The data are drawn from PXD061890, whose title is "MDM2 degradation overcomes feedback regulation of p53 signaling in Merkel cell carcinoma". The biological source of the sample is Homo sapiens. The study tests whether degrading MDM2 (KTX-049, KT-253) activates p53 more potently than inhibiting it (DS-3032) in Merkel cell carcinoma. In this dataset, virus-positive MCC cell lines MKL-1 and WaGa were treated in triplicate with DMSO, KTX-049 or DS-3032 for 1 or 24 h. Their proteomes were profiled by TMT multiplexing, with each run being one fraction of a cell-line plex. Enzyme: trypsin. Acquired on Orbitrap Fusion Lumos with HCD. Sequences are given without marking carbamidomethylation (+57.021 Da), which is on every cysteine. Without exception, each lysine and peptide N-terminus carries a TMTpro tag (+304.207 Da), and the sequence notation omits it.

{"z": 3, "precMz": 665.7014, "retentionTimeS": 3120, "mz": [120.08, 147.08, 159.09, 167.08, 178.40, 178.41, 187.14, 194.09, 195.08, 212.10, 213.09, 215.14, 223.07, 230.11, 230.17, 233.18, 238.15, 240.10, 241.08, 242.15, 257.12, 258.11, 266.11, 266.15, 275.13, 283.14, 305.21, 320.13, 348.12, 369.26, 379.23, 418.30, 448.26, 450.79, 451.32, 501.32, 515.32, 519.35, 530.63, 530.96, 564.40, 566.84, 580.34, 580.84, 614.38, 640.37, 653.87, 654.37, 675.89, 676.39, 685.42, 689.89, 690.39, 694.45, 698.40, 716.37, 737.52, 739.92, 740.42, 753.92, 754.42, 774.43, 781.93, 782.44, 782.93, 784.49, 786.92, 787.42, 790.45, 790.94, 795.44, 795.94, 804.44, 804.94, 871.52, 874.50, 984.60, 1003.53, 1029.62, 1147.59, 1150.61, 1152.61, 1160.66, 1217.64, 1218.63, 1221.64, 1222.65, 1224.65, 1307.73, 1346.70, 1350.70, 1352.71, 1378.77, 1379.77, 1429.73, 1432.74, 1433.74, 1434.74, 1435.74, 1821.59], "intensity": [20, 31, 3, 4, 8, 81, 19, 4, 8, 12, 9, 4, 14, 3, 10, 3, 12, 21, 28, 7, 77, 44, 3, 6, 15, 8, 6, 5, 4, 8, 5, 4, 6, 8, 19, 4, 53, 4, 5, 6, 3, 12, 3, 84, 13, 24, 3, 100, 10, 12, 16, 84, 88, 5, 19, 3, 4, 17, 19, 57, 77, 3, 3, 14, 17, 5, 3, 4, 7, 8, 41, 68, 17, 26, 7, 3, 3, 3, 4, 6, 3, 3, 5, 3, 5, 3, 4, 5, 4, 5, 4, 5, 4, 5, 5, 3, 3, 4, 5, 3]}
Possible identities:
  KYEMFAQTLQQ, 99%
Mods: only the fixed ones
Monoisotopic mass: 1994.0792 Da
Share of listed intensity explained: 62%
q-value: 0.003
Source protein: Transitional endoplasmic reticulum ATPase (VCP, P55072)
Organism: Homo sapiens
Observed mass: 1994.082 Da
Stretches of unproven order: none
Peak assignments: 120.08 immonium F, 147.08 y1, 187.14 internal TL-CO, 212.10 internal QT-H2O, 215.14 internal TL, 230.11 internal QT, 242.15 internal LQ, 257.12 y2-H2O, 258.11 y2-NH3, 275.13 y2, 305.21 cleaved tag, 369.26 b1(2+), 450.79 b2(2+), 515.32 b3(2+), 580.84 b4(2+), 654.37 b5(2+), 689.89 b6(2+), 690.39 b6(2+) 13C, 737.52 b1, 753.92 b7(2+), 754.42 b7(2+) 13C, 795.44 b8-H2O(2+), 795.94 b8-H2O(2+) 13C, 804.44 b8(2+), 804.94 b8(2+) 13C, 1029.62 b3, 1160.66 b4, 1307.73 b5, 1378.77 b6, 1379.77 b6 13C